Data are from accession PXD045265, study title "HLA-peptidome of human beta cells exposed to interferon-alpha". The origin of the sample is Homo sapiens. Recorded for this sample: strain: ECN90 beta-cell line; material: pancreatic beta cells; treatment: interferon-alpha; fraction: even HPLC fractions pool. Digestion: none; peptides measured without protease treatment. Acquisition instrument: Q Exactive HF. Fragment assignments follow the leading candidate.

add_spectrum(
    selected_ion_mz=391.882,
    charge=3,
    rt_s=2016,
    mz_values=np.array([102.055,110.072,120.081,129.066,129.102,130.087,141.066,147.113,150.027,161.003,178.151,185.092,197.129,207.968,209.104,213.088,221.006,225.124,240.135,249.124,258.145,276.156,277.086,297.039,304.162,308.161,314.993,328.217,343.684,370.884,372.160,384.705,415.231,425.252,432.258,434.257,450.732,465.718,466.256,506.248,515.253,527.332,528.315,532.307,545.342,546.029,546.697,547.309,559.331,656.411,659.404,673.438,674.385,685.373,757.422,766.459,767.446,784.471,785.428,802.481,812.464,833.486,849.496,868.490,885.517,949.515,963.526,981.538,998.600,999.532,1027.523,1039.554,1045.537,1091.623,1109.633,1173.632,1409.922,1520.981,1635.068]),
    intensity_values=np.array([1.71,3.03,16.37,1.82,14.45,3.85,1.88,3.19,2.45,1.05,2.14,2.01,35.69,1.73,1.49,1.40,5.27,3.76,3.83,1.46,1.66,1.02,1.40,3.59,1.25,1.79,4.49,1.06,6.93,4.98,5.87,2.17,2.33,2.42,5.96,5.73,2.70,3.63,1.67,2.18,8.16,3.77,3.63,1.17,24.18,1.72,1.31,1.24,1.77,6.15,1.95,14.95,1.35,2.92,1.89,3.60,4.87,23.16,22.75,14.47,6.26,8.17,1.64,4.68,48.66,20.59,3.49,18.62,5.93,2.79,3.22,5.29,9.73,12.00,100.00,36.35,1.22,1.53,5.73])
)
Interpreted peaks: 102.055: imm(E), 129.102: y1-H2O, 130.087: y1-NH3, 147.113: y1, 197.129: a2, 225.124: b2, 258.145: y2-H2O, 276.156: y2, 308.161: b3-CH4SO, 328.217: y5-H2O++, 372.160: b3, 415.231: y3-NH3, 432.258: y3, 466.256: y7-H2O++, 527.332: y4-H2O, 528.315: y4-NH3, 545.342: y4, 656.411: y5-NH3, 673.438: y5, 784.471: y6-H2O, 802.481: y6, 885.517: y7-CH4SO, 949.515: y7, 963.526: b8-CH4SO, 998.600: y8-CH4SO, 999.532: a8, 1027.523: b8, 1173.632: precursor
Possible peptides:
  (-17.03)-QLM(+15.99)EKLREK	confident
Cleavages seen: 7 of 8; Precursor neutral mass: 1172.624 Da; Residues the ladder does not order: Q1-L2